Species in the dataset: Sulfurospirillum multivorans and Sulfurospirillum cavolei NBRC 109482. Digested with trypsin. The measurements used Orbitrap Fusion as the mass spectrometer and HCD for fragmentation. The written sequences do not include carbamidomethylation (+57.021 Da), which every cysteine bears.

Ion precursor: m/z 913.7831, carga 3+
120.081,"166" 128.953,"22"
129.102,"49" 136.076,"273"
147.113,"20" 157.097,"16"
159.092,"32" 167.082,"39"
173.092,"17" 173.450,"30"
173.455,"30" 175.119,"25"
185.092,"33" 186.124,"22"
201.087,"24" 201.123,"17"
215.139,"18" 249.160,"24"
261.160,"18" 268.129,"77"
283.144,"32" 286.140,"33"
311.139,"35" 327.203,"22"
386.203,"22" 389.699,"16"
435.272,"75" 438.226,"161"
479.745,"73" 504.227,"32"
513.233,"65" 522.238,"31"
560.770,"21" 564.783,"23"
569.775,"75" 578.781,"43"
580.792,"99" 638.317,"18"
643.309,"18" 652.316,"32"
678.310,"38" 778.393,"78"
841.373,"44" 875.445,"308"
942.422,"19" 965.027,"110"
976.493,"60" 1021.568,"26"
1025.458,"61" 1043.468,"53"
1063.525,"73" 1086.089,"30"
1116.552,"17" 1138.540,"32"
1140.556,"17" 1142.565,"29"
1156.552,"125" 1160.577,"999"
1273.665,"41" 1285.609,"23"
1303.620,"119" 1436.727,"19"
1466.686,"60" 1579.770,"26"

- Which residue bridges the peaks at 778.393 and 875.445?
  The separation is 97.052, consistent with proline (P) at residue mass 97.053.

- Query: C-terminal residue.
  That is arginine (R).

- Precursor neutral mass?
  From (m/z − 1.00728) × 3 we get 2738.327 Da.

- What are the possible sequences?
  AEGKYEYTTLFYIPSTPPMDLFR (prob. 99%)

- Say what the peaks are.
  y(10) = 1160.577 | y(7) = 875.445 | imm Y = 136.076 | imm F = 120.081 | y(7)^2+ = 438.226 | b(10) = 1156.552 | b(11) = 1303.620 | y(10)^2+ = 580.792 | y(6) = 778.393 | int(PST-18) = 268.129 | y(3) = 435.272 | b(10)-18^2+ = 569.775 | y(9) = 1063.525 | y(8)-18^2+ = 479.745 | b(9)-18^2+ = 513.233 | b(9)-18 = 1025.458 | b(12) = 1466.686 | y(8) = 976.493 | b(9) = 1043.468 | b(7) = 841.373 | b(10)^2+ = 578.781 | y(11) = 1273.665 | b(6) = 678.310 | int(FY) = 311.139 | b(4)-17^2+ = 185.092 | int(PST) = 286.140 | b(11)^2+ = 652.316 | b(10)-18 = 1138.540 | int(FY-28) = 283.144 | b(9)^2+ = 522.238 | y(10)-18 = 1142.565 | b(13) = 1579.770 | y(1) = 175.119 | b(2) = 201.087 | b(11)-18 = 1285.609 | b(4) = 386.203 | int(GK) = 186.124 | y(12) = 1436.727 | b(8) = 942.422 | int(LF) = 261.160 | b(11)-18^2+ = 643.309 | int(TL) = 215.139 | a(2) = 173.092 | y(6)^2+ = 389.699

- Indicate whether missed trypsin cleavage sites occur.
  Yes; the enzyme missed 1, after K4.

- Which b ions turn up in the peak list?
  b2, b4, b6, b7, b8, b9, b10, b11, b12 and b13.

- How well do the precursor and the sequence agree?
  From the calculated m/z, 913.7840, an error of -1.0 ppm follows.

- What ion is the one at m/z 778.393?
  The ion y(6) accounts for m/z 778.393: the last 6 residues (PMDLFR), charge 1+.